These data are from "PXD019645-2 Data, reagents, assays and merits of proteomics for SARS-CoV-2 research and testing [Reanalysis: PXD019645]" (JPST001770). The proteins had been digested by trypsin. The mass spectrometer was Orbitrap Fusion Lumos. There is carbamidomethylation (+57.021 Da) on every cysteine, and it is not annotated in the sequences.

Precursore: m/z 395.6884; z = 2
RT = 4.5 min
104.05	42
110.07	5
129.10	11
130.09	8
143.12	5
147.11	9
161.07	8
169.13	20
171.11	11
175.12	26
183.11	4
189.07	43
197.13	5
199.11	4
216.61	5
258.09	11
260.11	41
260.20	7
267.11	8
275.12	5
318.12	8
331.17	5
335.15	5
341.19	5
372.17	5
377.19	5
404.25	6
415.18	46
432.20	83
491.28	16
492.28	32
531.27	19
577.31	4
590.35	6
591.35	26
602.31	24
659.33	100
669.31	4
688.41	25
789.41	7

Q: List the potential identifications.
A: MGAVPCR (confident, 99%)

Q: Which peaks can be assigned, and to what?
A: y6 (659.33), y3 (432.20), y3-NH3 (415.18), b2 (189.07), Imm-M (104.05), b3 (260.11), y1 (175.12), y5 (602.31), internal VP-CO (169.13), y4 (531.27), internal AV (171.11), internal PC (258.09), y2-NH3 (318.12), a2 (161.07), internal VP (197.13), internal AV-CO (143.12), y2 (335.15)